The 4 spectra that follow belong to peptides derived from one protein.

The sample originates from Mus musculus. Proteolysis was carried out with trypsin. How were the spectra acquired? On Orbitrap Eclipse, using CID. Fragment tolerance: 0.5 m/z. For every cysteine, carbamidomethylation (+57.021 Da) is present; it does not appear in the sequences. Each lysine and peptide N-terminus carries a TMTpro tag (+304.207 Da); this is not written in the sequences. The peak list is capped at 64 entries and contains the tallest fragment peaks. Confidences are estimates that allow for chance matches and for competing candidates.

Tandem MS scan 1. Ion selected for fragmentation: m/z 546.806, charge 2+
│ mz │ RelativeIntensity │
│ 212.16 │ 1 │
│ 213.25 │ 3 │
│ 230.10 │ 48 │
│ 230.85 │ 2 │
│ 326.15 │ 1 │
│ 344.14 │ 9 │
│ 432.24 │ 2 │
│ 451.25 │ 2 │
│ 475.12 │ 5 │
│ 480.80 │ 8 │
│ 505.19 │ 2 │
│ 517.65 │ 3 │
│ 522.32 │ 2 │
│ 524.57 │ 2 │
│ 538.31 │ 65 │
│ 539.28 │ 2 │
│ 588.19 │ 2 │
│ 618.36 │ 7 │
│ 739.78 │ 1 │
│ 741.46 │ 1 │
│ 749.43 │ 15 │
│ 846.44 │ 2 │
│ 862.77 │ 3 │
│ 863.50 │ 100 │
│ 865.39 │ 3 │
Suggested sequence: TVLMNPN 98%
Identified fragments:
  863.50 b5
  230.10 y2
  749.43 b4
  344.14 y3
  618.36 b3
  475.12 y4
  846.44 b5-NH3
  326.15 y3-H2O

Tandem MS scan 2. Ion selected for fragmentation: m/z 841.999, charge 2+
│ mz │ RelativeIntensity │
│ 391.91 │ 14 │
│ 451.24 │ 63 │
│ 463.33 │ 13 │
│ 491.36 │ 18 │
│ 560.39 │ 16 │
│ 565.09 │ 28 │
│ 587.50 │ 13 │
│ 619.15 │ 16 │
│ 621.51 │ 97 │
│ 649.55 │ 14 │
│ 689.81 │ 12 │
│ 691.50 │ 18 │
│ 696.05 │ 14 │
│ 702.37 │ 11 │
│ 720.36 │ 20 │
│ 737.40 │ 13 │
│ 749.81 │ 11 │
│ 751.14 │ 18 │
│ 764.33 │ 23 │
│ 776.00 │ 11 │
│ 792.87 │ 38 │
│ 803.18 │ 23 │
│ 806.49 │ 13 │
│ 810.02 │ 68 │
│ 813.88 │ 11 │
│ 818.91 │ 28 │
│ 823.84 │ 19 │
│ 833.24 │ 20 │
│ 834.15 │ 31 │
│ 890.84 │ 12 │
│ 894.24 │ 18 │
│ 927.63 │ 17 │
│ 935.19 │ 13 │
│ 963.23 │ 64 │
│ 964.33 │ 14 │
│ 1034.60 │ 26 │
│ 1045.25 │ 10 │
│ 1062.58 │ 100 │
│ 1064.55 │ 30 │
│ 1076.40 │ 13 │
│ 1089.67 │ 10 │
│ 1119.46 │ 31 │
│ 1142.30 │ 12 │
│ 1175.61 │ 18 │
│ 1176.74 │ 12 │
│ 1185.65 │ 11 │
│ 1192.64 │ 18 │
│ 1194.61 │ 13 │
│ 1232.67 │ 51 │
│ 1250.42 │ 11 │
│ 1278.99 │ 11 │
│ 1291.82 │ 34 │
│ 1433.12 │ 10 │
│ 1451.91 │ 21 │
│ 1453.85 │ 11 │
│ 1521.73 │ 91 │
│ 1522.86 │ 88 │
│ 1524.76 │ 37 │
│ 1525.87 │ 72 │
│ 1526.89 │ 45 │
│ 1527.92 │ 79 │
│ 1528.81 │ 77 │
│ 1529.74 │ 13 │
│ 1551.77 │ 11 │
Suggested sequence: SVQTNEVGLK 99%
Identified fragments:
  1062.58 b7
  621.51 y3
  963.23 b6 or y6
  451.24 y1
  1232.67 b9
  1291.82 y9
  1119.46 b8
  1064.55 y7
  720.36 b4 or y4
  833.24 parent-H2O++
  491.36 b2
  1175.61 y8-NH3
  1192.64 y8
  619.15 b3
  463.33 a2
  1176.74 y8-NH3 isotope
  702.37 b4-H2O or y4-H2O

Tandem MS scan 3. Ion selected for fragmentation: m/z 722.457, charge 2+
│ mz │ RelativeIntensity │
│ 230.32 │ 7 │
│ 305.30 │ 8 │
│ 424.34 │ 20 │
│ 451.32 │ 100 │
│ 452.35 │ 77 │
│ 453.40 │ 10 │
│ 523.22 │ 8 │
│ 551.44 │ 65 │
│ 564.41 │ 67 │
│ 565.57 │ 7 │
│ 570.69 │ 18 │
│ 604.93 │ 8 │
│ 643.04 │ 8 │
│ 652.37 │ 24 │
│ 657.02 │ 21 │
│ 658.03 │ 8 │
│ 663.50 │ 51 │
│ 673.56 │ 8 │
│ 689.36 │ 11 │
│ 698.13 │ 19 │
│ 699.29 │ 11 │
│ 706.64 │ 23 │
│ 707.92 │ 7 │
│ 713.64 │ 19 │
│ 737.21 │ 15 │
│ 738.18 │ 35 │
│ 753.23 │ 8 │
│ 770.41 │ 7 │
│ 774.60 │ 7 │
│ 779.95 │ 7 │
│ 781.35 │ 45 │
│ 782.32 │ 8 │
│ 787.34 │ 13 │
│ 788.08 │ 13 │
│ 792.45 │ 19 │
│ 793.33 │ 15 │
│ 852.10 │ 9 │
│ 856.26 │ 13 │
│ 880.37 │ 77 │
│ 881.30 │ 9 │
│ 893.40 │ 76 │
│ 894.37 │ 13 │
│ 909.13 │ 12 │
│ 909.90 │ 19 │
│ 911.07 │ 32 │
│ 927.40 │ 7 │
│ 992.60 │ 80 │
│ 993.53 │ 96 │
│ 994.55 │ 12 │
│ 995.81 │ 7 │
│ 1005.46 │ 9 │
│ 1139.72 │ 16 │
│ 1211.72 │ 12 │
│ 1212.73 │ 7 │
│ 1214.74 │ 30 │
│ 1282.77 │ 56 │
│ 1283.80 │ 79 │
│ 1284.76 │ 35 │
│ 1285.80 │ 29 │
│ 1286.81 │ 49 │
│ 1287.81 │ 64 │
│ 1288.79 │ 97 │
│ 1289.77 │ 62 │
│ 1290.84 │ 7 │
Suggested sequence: FVTEVIK 99%
Identified fragments:
  451.32 y1
  993.53 b6
  992.60 y6
  880.37 b5
  893.40 y5
  564.41 y2
  551.44 b2
  663.50 y3
  781.35 b4
  652.37 b3
  424.34 a1
  792.45 y4
  713.64 parent-H2O++
  894.37 y5 isotope
  994.55 b6 isotope
  881.30 b5 isotope
  782.32 b4 isotope
  523.22 a2
  774.60 y4-H2O
  565.57 y2 isotope

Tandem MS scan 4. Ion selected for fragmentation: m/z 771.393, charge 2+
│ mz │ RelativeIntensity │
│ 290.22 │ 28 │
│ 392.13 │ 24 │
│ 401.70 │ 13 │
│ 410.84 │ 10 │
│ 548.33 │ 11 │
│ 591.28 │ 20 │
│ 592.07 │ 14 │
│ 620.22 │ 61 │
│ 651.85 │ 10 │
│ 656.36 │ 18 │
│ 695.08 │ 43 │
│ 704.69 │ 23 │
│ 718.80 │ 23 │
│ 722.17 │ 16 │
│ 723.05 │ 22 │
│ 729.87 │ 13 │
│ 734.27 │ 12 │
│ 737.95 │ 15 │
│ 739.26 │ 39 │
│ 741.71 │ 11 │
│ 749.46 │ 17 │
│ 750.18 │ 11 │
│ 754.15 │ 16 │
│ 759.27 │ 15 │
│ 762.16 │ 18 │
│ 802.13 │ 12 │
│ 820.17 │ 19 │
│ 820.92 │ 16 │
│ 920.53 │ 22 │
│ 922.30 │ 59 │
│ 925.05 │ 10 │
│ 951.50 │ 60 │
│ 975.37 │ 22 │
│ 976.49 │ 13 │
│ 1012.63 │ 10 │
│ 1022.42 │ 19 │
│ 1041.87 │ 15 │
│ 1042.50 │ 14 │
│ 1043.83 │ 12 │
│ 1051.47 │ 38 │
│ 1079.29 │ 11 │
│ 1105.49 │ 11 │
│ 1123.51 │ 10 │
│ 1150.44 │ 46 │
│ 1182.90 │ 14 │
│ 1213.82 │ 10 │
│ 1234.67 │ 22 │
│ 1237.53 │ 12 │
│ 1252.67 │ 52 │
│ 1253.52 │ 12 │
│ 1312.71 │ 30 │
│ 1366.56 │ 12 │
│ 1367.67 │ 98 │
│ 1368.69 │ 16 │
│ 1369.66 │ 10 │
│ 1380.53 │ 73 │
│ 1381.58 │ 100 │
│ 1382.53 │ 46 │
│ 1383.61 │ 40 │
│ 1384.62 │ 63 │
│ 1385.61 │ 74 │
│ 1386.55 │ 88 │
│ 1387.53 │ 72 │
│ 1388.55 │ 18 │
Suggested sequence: SVESIMATEDR 99%
Identified fragments:
  1367.67 b10
  620.22 b3
  951.50 b6
  922.30 y8
  1252.67 b9
  1150.44 y10
  1051.47 y9
  290.22 y2
  392.13 b1
  1234.67 b9-H2O
  591.28 y5
  1022.42 b7
  1368.69 b10 isotope
  722.17 y6
  1253.52 b9 isotope
  1105.49 b8-H2O
  1123.51 b8

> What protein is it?
Carbamoyl-phosphate synthase [ammonia], mitochondrial (Cps1, Q8C196).

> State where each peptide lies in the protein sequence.
TVLMNPN (459-465), SVQTNEVGLK (468-477), FVTEVIK (491-497), SVESIMATEDR (537-547).

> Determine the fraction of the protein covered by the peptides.
Residue count: 35 covered of 1500 total (2%).